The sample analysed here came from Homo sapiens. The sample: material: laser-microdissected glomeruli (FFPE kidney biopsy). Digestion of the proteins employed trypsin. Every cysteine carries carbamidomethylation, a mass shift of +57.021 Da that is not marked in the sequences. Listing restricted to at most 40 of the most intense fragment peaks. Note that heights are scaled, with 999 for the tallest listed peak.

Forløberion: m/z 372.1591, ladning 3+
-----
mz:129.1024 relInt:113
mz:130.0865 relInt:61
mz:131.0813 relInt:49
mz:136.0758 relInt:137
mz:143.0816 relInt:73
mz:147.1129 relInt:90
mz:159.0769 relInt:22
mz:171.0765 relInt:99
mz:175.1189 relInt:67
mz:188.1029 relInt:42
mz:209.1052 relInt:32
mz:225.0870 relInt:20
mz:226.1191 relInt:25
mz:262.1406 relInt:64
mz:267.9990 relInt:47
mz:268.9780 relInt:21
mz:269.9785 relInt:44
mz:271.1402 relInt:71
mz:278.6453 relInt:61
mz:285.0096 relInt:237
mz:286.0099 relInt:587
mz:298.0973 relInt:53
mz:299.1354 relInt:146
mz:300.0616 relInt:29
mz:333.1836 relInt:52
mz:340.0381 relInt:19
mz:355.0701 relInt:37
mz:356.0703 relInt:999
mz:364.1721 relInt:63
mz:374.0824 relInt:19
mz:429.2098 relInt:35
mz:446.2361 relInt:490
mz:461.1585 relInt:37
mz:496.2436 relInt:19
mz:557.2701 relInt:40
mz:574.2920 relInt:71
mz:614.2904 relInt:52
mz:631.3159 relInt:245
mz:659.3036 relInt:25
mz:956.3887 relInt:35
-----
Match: GTCHYYAN[+0.9840]K
Assignment confidence: 85%
Could also be: something else (confidence 15%)
Monoisotopic mass: 1113.4549 Da | Precursor error: +0.5 ppm | Intensity explained: 14% | Bonds covered: 5 of 8 | From protein: Collagen alpha-2(IV) chain (COL4A2, P08572) | Protein positions: 1663-1671 | Measured neutral mass: 1113.455 Da | Residues whose order the peaks leave open: G1-T2, C3-H4, Y6-A7
Fragment assignments:
-----
mz:129.1024 relInt:113 ion:y1-H2O
mz:130.0865 relInt:61 ion:y1-NH3
mz:131.0813 relInt:49 ion:a2
mz:136.0758 relInt:137 ion:Imm-Y
mz:143.0816 relInt:73 ion:?
mz:147.1129 relInt:90 ion:y1
mz:159.0769 relInt:22 ion:b2
mz:171.0765 relInt:99 ion:?
mz:175.1189 relInt:67 ion:?
mz:188.1029 relInt:42 ion:?
mz:209.1052 relInt:32 ion:?
mz:225.0870 relInt:20 ion:?
mz:226.1191 relInt:25 ion:?
mz:262.1406 relInt:64 ion:y2
mz:267.9990 relInt:47 ion:?
mz:268.9780 relInt:21 ion:?
mz:269.9785 relInt:44 ion:?
mz:271.1402 relInt:71 ion:?
mz:278.6453 relInt:61 ion:?
mz:285.0096 relInt:237 ion:?
mz:286.0099 relInt:587 ion:?
mz:298.0973 relInt:53 ion:?
mz:299.1354 relInt:146 ion:?
mz:300.0616 relInt:29 ion:?
mz:333.1836 relInt:52 ion:?
mz:340.0381 relInt:19 ion:?
mz:355.0701 relInt:37 ion:?
mz:356.0703 relInt:999 ion:?
mz:364.1721 relInt:63 ion:?
mz:374.0824 relInt:19 ion:?
mz:429.2098 relInt:35 ion:?
mz:446.2361 relInt:490 ion:?
mz:461.1585 relInt:37 ion:?
mz:496.2436 relInt:19 ion:y4
mz:557.2701 relInt:40 ion:?
mz:574.2920 relInt:71 ion:?
mz:614.2904 relInt:52 ion:?
mz:631.3159 relInt:245 ion:?
mz:659.3036 relInt:25 ion:y5
mz:956.3887 relInt:35 ion:y7
-----